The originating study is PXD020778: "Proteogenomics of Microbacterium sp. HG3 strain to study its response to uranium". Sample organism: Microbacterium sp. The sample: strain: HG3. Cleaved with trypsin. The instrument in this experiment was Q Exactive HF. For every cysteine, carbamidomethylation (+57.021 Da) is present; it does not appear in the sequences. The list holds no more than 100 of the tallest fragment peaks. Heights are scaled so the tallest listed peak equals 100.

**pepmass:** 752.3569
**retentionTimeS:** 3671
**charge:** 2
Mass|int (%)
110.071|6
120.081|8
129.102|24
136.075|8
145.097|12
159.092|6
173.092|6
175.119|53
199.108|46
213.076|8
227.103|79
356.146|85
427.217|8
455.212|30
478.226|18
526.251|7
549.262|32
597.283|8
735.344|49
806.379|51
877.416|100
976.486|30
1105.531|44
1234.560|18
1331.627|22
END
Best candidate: ATPEEVAAWASTDR
Chance of being right: 99%
Modified residues: none
Elemental formula: C64H98N18O24
Calculated mass: 1502.7001 Da
Precursor mass error: -0.6 ppm
Bond coverage: 10 of 13
Observed mass: 1502.699 Da
Fragment matches: a2 = 145.097, imm. W = 159.092, b2 = 173.092, y1 = 175.119, int TP = 199.108, int PE = 227.103, int PEE = 356.146, int PEEV = 455.212, y4 = 478.226, int PEEVA = 526.251, y5 = 549.262, y6 = 735.344, y7 = 806.379, y8 = 877.416, y9 = 976.486, y10 = 1105.531, y11 = 1234.560, y12 = 1331.627